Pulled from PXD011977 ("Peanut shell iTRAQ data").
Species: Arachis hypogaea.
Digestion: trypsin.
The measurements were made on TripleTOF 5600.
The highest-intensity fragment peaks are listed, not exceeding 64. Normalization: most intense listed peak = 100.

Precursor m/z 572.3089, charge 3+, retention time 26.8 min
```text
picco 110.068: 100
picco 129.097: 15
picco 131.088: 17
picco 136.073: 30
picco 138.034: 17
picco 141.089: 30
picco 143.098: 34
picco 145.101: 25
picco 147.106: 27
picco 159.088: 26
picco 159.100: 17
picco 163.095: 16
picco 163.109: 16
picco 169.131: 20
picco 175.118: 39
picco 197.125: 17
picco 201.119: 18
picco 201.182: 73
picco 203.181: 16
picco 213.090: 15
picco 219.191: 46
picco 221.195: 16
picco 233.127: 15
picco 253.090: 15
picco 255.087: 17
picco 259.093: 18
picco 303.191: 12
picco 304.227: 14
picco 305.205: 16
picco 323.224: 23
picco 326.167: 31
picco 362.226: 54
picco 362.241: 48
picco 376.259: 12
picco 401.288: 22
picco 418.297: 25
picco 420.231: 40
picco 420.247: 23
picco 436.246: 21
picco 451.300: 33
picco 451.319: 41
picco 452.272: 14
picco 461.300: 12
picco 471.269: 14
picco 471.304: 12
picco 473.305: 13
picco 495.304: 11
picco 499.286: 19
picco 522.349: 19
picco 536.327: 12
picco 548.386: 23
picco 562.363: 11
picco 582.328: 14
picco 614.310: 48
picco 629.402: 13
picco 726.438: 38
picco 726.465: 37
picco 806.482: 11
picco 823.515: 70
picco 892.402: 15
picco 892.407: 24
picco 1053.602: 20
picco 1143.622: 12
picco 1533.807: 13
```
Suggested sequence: (itraq8)-GHDYDPPLDLLR
Reliability: 99%
PTMs: an iTRAQ 8-plex tag on the N-terminus
Error: +3.3 ppm
Explained intensity: 24%
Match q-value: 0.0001
Measured neutral mass: 1713.905 Da
Explained peaks:
175.118 → y1
326.167 → internal-PLD
362.241 → b1
401.288 → y3
471.304 → a2
499.286 → b2
614.310 → b3
629.402 → y5
726.438 → y6
806.482 → y7-NH3
823.515 → y7
892.407 → b5